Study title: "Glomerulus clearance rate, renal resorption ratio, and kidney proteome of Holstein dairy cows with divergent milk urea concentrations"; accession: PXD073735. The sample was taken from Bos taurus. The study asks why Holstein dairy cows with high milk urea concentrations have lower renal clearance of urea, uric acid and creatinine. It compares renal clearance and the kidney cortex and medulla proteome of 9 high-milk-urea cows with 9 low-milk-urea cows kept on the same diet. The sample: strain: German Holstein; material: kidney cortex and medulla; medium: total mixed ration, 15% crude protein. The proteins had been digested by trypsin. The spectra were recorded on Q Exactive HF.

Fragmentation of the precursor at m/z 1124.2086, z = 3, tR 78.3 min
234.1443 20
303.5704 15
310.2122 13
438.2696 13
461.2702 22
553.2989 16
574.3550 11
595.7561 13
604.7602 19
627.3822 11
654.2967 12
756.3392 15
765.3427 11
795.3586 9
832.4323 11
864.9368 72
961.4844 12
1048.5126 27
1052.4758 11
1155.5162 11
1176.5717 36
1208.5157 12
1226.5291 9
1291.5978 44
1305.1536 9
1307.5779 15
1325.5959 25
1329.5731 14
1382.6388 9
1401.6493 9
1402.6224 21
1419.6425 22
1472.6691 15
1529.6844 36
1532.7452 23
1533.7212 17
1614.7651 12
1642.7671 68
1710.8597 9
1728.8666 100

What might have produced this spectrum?
TVIGDHGDEQSSVFGIPVLQDGASEEEINLSK - 0.90

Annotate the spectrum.
234.1443: y2; 310.2122: int(IPV); 438.2696: int(PVLQ); 461.2702: y4; 553.2989: int(PVLQD); 574.3550: y5; 604.7602: b12-H2O++; 654.2967: b13-H2O++; 756.3392: b15-H2O++; 765.3427: b15++; 795.3586: b8; 832.4323: y7; 864.9368: y16++; 961.4844: y8; 1048.5126: y9; 1052.4758: b10; 1176.5717: y11; 1208.5157: b12-H2O; 1226.5291: b12; 1291.5978: y12; 1307.5779: b13-H2O; 1325.5959: b13; 1401.6493: y13-H2O; 1402.6224: y13-NH3; 1419.6425: y13; 1472.6691: b14; 1529.6844: b15; 1532.7452: y14; 1614.7651: y15-NH3; 1642.7671: b16; 1710.8597: y16-H2O; 1728.8666: y16

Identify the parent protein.
Carboxylic ester hydrolase (BREH1, F6RL89), residues 463 to 494.